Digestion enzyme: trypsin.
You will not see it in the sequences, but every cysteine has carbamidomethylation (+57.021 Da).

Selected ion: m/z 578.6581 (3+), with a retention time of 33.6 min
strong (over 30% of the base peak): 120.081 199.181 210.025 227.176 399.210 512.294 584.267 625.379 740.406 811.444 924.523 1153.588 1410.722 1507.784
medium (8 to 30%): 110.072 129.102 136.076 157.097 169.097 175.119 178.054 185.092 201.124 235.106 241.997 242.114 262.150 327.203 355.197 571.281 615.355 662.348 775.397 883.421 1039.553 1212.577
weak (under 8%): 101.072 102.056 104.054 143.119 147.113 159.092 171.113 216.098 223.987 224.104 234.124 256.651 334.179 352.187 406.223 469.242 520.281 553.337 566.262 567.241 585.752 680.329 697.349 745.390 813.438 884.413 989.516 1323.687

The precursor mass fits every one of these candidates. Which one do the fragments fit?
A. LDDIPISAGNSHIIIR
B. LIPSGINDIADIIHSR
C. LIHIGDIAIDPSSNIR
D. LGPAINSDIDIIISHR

It is B, LIPSGINDIADIIHSR. Ion types: b and y; matched: 1 for A, 18 for B, 3 for C and 6 for D.

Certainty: 99%
Matched peaks: imm. H (110.07) | int. GI-CO (143.12) | int. PS-CO (157.10) | int. GI (171.11) | y1+ (175.12) | int. PS (185.09) | a2+ (199.18) | int. PSG-H2O (224.10) | b2+ (227.18) | int. PSG (242.11) | y4++ (256.65) | y2+ (262.15) | int. IPSG (355.20) | y3+ (399.21) | y7++ (406.22) | int. PSGIN (469.24) | y4+ (512.29) | y9++ (520.28) | int. PSGIND (584.27) | y5+ (625.38) | y12++ (662.35) | y13-NH3++ (697.35) | y6+ (740.41) | y14-H2O++ (745.39) | y7+ (811.44) | y8+ (924.52) | y9+ (1039.55) | y10+ (1153.59) | y12+ (1323.69) | y13+ (1410.72) | y14+ (1507.78)